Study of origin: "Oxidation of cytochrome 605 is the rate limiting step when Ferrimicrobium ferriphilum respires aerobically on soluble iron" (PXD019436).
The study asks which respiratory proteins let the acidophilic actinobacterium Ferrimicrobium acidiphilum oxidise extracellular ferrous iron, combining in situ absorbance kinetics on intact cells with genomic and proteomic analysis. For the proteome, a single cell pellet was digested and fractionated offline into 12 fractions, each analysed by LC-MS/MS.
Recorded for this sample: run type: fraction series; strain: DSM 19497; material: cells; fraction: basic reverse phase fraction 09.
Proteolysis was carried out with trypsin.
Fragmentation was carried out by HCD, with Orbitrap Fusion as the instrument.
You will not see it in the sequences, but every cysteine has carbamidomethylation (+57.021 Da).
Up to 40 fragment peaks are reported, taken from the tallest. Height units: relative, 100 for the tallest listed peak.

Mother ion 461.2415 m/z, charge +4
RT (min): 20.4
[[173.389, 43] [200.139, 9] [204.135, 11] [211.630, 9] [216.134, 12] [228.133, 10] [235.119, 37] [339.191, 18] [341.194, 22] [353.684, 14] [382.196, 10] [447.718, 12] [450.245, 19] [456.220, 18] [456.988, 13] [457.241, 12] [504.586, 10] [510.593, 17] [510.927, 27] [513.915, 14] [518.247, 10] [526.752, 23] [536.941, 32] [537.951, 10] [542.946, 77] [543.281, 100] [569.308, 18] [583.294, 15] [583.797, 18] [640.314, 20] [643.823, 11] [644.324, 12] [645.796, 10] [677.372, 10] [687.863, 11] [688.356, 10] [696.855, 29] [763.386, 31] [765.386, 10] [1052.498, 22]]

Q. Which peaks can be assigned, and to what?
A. 204.135 = y2; 341.194 = y3; 456.220 = y4; 569.308 = y5; 353.684 = y6^2+; 763.386 = y7; 382.196 = y7^2+; 447.718 = y8^2+; 1052.498 = y10; 526.752 = y10^2+; 583.294 = y11^2+; 640.314 = y12^2+; 696.855 = y13^2+; 765.386 = y14^2+; 510.593 = y14^3+; 542.946 = y15^3+; 216.134 = b2; 450.245 = b4; 677.372 = b6; 339.191 = b6^2+; 688.356 = y6-H2O; 456.988 = parent-NH3^4+; 200.139 = internal LN-CO; 228.133 = internal LN; 235.119 = internal PH; 457.241 = parent-NH3^4+ M+1; 510.927 = y14^3+ M+1; 543.281 = y15^3+ M+1; 583.797 = y11^2+ M+1

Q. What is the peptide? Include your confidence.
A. SKPHLNIGTMGHIDHGK [confident, 99%]

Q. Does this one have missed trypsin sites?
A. Missed cleavages: none.

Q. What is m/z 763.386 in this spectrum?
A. The peak at m/z 763.386 is y7: the last 7 residues (GHIDHGK), charge 1+.

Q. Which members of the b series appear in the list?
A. b2, b4 and b6.